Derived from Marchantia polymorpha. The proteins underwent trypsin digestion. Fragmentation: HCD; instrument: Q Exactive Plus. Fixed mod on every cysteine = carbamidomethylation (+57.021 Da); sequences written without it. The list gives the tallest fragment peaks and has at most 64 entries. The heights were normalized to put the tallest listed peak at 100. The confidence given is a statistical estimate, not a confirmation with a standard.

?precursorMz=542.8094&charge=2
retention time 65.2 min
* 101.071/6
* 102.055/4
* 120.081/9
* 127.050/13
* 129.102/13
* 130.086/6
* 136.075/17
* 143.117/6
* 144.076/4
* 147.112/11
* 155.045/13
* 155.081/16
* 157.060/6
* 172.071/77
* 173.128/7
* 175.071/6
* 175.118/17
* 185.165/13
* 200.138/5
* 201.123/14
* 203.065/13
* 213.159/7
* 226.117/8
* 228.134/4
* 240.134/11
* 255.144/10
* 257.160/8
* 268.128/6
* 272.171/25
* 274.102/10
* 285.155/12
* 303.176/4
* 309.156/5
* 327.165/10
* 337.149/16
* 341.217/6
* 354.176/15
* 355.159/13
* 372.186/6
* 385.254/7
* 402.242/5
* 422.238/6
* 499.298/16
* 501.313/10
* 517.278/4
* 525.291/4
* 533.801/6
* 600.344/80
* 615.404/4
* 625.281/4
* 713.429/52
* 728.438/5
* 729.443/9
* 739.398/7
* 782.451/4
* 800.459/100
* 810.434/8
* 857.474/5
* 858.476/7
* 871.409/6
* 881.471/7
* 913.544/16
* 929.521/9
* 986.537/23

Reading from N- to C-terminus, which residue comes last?
Arginine, R.

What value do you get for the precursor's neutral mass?
1083.604 Da, from (m/z − 1.00728) × 2.

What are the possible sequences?
GNLSITNLPR
Reliability: 0.99

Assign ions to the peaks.
175.118 [y1]; 272.171 [y2]; 385.254 [y3]; 499.298 [y4]; 600.344 [y5]; 713.429 [y6]; 800.459 [y7]; 913.544 [y8]; 172.071 [b2]; 285.155 [b3]; 372.186 [b4]; 255.144 [y2-NH3]; 782.451 [y7-H2O]; 155.045 [b2-NH3]; 268.128 [b3-NH3]; 354.176 [b4-H2O]; 355.159 [b4-NH3]; 144.076 [a2]; 257.160 [a3]; 533.801 [precursor-H2O++]; 173.128 [int. LS-CO]; 200.138 [int. NL-CO]; 201.123 [int. LS]; 228.134 [int. NL]